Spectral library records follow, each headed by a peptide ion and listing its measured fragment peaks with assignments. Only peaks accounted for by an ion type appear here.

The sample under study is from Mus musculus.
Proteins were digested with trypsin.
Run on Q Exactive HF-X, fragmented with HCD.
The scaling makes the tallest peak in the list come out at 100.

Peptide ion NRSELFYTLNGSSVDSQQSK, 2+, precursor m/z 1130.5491
[
mz=1122.039; RelativeIntensity=100; ann=parent-NH3++
mz=577.293; RelativeIntensity=85; ann=y5+
mz=1683.800; RelativeIntensity=76; ann=b15+
mz=1121.549; RelativeIntensity=49; ann=parent-H2O++
mz=747.375; RelativeIntensity=44; ann=b6+
mz=1124.577; RelativeIntensity=44; ann=b9+
mz=910.440; RelativeIntensity=43; ann=b7+
mz=1238.611; RelativeIntensity=40; ann=b10+
mz=692.319; RelativeIntensity=36; ann=y6+
mz=1022.470; RelativeIntensity=34; ann=y10+
mz=1136.513; RelativeIntensity=31; ann=y11+
mz=1350.650; RelativeIntensity=29; ann=y13+
mz=1568.774; RelativeIntensity=28; ann=b14+
mz=878.427; RelativeIntensity=26; ann=y8+
mz=600.308; RelativeIntensity=26; ann=b5+
mz=234.145; RelativeIntensity=26; ann=y2+
mz=1898.882; RelativeIntensity=25; ann=b17+
mz=362.203; RelativeIntensity=23; ann=y3+
mz=487.228; RelativeIntensity=23; ann=b4+
mz=1011.499; RelativeIntensity=21; ann=b8+
mz=345.176; RelativeIntensity=20; ann=y3-NH3+
mz=1513.725; RelativeIntensity=19; ann=y14+
mz=1382.684; RelativeIntensity=17; ann=b12+
mz=1249.611; RelativeIntensity=17; ann=y12+
mz=344.193; RelativeIntensity=16; ann=y3-H2O+
mz=1540.781; RelativeIntensity=16; ann=a14+
mz=1770.830; RelativeIntensity=15; ann=b16+
mz=1660.779; RelativeIntensity=15; ann=y15+
mz=2026.947; RelativeIntensity=14; ann=b18+
mz=791.388; RelativeIntensity=13; ann=y7+
mz=1096.583; RelativeIntensity=11; ann=a9+
mz=1295.638; RelativeIntensity=10; ann=b11+
mz=1469.694; RelativeIntensity=10; ann=b13+
mz=1005.464; RelativeIntensity=10; ann=y10-NH3+
mz=882.442; RelativeIntensity=9; ann=a7+
mz=473.238; RelativeIntensity=9; ann=y4-NH3+
mz=271.153; RelativeIntensity=9; ann=b2+
mz=1870.899; RelativeIntensity=8; ann=a17+
mz=216.135; RelativeIntensity=8; ann=y2-H2O+
mz=965.445; RelativeIntensity=7; ann=y9+
mz=216.098; RelativeIntensity=7; ann=SQ internal
mz=983.500; RelativeIntensity=7; ann=a8+
mz=254.126; RelativeIntensity=7; ann=b2-NH3+
mz=560.263; RelativeIntensity=7; ann=y5-NH3+
mz=1120.500; RelativeIntensity=7; ann=y11-NH3+ iso1
mz=1107.544; RelativeIntensity=7; ann=b9-NH3+
mz=1666.789; RelativeIntensity=6; ann=b15-NH3+
mz=1451.684; RelativeIntensity=6; ann=b13-H2O+
mz=1119.502; RelativeIntensity=6; ann=y11-NH3+
mz=1333.602; RelativeIntensity=6; ann=y13-NH3+
mz=490.262; RelativeIntensity=5; ann=y4+
mz=675.292; RelativeIntensity=5; ann=y6-NH3+
mz=719.385; RelativeIntensity=5; ann=a6+
mz=1989.908; RelativeIntensity=5; ann=y18+
mz=1073.520; RelativeIntensity=5; ann=y19++
mz=472.252; RelativeIntensity=5; ann=y4-H2O+
mz=344.156; RelativeIntensity=4; ann=SQQ internal
mz=1364.657; RelativeIntensity=4; ann=b12-H2O+
mz=572.315; RelativeIntensity=4; ann=a5+
]
Certainty: 99%

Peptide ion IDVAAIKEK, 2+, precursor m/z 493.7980
[
mz=84.081; RelativeIntensity=100; ann=imm. K-NH3
mz=129.102; RelativeIntensity=74; ann=y1-H2O+
mz=86.097; RelativeIntensity=54; ann=imm. L/I
mz=147.113; RelativeIntensity=28; ann=y1+
mz=72.081; RelativeIntensity=27; ann=imm. V
mz=130.087; RelativeIntensity=22; ann=y1-NH3+
mz=229.118; RelativeIntensity=18; ann=b2+
mz=201.123; RelativeIntensity=11; ann=a2+
mz=659.402; RelativeIntensity=8; ann=y6+
mz=588.364; RelativeIntensity=6; ann=y5+
mz=379.742; RelativeIntensity=6; ann=y7++
mz=404.249; RelativeIntensity=6; ann=y3+
mz=758.474; RelativeIntensity=5; ann=y7+
mz=357.176; RelativeIntensity=5; ann=DVAA internal
mz=328.184; RelativeIntensity=4; ann=b3+
mz=101.107; RelativeIntensity=4; ann=imm. K
mz=517.339; RelativeIntensity=3; ann=y4+
mz=84.045; RelativeIntensity=3; ann=imm. E-H2O
mz=470.265; RelativeIntensity=3; ann=b5+
mz=286.138; RelativeIntensity=2; ann=DVA internal
]
Certainty: 99%

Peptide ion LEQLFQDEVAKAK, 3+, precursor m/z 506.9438
[
mz=638.843; RelativeIntensity=100; ann=y11++
mz=129.102; RelativeIntensity=58; ann=y1-H2O+
mz=120.081; RelativeIntensity=57; ann=imm. F
mz=215.139; RelativeIntensity=40; ann=a2+
mz=147.113; RelativeIntensity=23; ann=y1+
mz=760.420; RelativeIntensity=21; ann=y7+
mz=417.282; RelativeIntensity=20; ann=y4+
mz=371.192; RelativeIntensity=19; ann=b3+
mz=630.335; RelativeIntensity=19; ann=y11-NH3++
mz=243.135; RelativeIntensity=18; ann=b2+
mz=1035.548; RelativeIntensity=17; ann=y9+
mz=645.397; RelativeIntensity=14; ann=y6+
mz=130.086; RelativeIntensity=14; ann=y1-NH3+
mz=629.844; RelativeIntensity=14; ann=y11-H2O++
mz=516.351; RelativeIntensity=14; ann=y5+
mz=518.276; RelativeIntensity=13; ann=y9++
mz=888.479; RelativeIntensity=13; ann=y8+
mz=218.151; RelativeIntensity=13; ann=y2+
mz=871.457; RelativeIntensity=10; ann=y8-NH3+
mz=200.139; RelativeIntensity=10; ann=y2-H2O+
mz=346.246; RelativeIntensity=9; ann=y3+
mz=694.358; RelativeIntensity=8; ann=y12-H2O++
mz=353.182; RelativeIntensity=8; ann=b3-H2O+
mz=201.123; RelativeIntensity=8; ann=y2-NH3+
mz=484.274; RelativeIntensity=7; ann=b4+
mz=436.230; RelativeIntensity=6; ann=y8-NH3++
mz=627.381; RelativeIntensity=6; ann=y6-H2O+
]
Certainty: 99%

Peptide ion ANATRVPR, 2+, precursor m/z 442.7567
[
mz=186.088; RelativeIntensity=100; ann=b2+
mz=70.066; RelativeIntensity=88; ann=imm. P
mz=175.119; RelativeIntensity=78; ann=y1+
mz=272.172; RelativeIntensity=41; ann=y2+
mz=682.401; RelativeIntensity=34; ann=y6-NH3+
mz=158.092; RelativeIntensity=33; ann=a2+
mz=255.145; RelativeIntensity=33; ann=y2-NH3+
mz=169.061; RelativeIntensity=30; ann=b2-NH3+
mz=350.216; RelativeIntensity=26; ann=y6++
mz=371.241; RelativeIntensity=26; ann=y3+
mz=434.248; RelativeIntensity=25; ann=parent-NH3++
mz=510.314; RelativeIntensity=25; ann=y4-NH3+
mz=611.358; RelativeIntensity=24; ann=y5-NH3+
mz=407.240; RelativeIntensity=23; ann=y7++
mz=112.087; RelativeIntensity=22; ann=imm. R-NH3
mz=398.726; RelativeIntensity=20; ann=y7-NH3++
mz=433.756; RelativeIntensity=19; ann=parent-H2O++
mz=514.275; RelativeIntensity=17; ann=b5+
mz=613.341; RelativeIntensity=16; ann=b6+
mz=257.125; RelativeIntensity=13; ann=b3+
mz=264.174; RelativeIntensity=12; ann=y4++
]
Certainty: 99%